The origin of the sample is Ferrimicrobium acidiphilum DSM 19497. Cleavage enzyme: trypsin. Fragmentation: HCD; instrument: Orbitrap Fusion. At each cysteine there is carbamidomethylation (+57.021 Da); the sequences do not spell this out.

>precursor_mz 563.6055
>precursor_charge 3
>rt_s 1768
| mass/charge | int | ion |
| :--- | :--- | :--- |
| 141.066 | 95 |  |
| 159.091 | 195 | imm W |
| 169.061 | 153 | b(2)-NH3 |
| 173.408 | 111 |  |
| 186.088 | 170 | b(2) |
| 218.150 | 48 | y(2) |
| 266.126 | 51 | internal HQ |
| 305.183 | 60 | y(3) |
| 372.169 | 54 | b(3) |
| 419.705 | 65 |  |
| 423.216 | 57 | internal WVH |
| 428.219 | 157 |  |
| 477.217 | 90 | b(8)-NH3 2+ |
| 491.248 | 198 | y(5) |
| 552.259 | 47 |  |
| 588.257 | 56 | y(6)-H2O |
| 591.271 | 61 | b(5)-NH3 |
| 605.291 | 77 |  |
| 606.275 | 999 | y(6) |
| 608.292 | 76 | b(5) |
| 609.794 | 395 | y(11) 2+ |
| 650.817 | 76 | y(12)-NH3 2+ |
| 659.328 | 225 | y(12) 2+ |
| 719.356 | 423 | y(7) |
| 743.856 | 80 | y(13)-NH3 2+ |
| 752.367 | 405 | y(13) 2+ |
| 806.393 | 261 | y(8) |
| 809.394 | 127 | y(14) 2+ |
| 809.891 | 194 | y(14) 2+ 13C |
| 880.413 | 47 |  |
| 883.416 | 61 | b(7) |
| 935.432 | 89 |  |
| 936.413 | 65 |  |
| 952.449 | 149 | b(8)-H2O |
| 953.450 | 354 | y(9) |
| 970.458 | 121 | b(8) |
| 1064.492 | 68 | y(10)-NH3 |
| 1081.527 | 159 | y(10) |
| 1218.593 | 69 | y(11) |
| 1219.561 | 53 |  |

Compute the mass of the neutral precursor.
Applying (m/z − 1.00728) × 3 yields 1687.795 Da.

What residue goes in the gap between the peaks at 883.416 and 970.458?
It works out to 87.042, which fits serine (S) (residue mass 87.032).

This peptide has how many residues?
Its length is 15 residues.

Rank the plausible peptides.
ANWVHQFSIN(deam)GESAK [98%]

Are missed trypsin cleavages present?
No.

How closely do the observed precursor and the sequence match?
Compared with the calculated m/z (563.6058), the error amounts to -0.5 ppm.

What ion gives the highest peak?
The ion y(6) gives the peak at m/z 606.275; it corresponds to the last 6 residues (NGESAK), charge 1+.